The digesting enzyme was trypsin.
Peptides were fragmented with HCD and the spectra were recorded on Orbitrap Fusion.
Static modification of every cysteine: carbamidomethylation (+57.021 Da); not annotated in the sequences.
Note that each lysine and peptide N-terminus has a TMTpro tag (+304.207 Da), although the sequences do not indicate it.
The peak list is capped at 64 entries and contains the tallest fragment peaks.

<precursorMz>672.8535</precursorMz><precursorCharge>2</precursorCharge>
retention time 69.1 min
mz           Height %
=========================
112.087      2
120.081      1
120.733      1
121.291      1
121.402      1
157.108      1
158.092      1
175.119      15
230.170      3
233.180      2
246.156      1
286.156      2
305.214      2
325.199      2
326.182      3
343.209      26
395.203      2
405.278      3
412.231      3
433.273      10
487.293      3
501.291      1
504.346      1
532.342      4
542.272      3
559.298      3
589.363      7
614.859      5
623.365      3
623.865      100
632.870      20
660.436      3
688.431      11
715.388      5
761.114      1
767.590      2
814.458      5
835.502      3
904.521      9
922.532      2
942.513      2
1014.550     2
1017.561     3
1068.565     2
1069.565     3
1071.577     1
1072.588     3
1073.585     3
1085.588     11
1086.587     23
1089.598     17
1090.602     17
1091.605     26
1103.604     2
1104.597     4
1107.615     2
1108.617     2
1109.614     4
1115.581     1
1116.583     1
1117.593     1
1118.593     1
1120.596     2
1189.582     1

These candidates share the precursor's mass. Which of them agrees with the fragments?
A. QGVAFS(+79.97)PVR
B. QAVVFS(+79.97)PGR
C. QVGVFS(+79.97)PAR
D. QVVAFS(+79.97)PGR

C

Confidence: high, 99%
Explained peaks:
* 623.865 = precursor-H3PO4++
* 343.209 = y3
* 175.119 = y1
* 688.431 = b4
* 433.273 = b1
* 904.521 = b6-H3PO4
* 589.363 = b3
* 715.388 = y7-H3PO4
* 814.458 = y8-H3PO4
* 532.342 = b2
* 660.436 = a4
* 326.182 = y3-NH3
* 835.502 = b5
* 559.298 = y5-H3PO4
* 412.231 = y4-H3PO4
* 405.278 = a1
* 305.214 = intact tag
* 112.087 = R-NH3 immonium
* 325.199 = y3-H2O
* 158.092 = y1-NH3
* 504.346 = a2
* 246.156 = y2
* 120.081 = F immonium
* 157.108 = y1-H2O